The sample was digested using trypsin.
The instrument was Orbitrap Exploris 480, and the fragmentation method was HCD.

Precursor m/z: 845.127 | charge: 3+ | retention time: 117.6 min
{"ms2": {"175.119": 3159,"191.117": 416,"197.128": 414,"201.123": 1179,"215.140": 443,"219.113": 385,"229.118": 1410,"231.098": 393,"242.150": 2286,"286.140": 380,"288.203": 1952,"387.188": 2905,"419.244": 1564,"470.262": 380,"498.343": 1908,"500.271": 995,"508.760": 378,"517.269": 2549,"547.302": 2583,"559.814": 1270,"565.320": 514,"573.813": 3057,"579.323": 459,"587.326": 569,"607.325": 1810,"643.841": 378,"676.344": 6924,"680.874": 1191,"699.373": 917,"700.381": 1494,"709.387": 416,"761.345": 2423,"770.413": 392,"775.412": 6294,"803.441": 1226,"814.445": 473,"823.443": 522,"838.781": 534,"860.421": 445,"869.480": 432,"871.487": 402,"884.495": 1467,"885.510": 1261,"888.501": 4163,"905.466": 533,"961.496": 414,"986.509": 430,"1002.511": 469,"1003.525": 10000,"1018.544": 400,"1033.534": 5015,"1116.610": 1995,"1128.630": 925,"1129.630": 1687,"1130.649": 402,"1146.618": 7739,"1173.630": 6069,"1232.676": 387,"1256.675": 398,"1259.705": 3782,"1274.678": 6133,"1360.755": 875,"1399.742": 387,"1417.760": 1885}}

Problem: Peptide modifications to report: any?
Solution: No modifications to list.

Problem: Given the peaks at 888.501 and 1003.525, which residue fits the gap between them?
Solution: Here the gap is 115.024, a match for aspartate (D) with its residue mass of 115.027.

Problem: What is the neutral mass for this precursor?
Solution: Neutral mass: 2532.359 Da; formula: (m/z − 1.00728) × 3.

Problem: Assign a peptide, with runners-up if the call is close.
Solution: LQVEHPVTELITGIDLVEQMIR
Estimated confidence: 99%

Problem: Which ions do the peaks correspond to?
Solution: y1 (175.119), y2 (288.203), y3 (419.244), y4 (547.302), y5 (676.344), y6 (775.412), y7 (888.501), y8 (1003.525), y9 (1116.610), y10 (1173.630), y10^2 (587.326), y11 (1274.678), b2 (242.150), b4 (470.262), b5 (607.325), b7 (803.441), b9 (1033.534), b9^2 (517.269), b10 (1146.618), b10^2 (573.813), b11 (1259.705), b12 (1360.755), b12^2 (680.874), b13 (1417.760), b13^2 (709.387), b15^2 (823.443), y8-NH3 (986.509), y11-H2O (1256.675), b9-NH3^2 (508.760), b13-H2O^2 (700.381), b15-H2O^2 (814.445), a5 (579.323), internal PV (197.128), internal VT (201.123), internal IT (215.140), internal VE (229.118), internal TE (231.098), internal GID (286.140), internal TGID (387.188)

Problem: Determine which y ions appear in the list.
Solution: y1, y2, y3, y4, y5, y6, y7, y8, y9, y10 and y11.

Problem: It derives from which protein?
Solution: propionyl-CoA carboxylase (Pden_3684, A1B8A7), residues 293 to 314.

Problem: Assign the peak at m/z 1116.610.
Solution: At m/z 1116.610: y9, corresponding to the last 9 residues (IDLVEQMIR), charge 1+.

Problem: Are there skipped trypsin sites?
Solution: None were missed.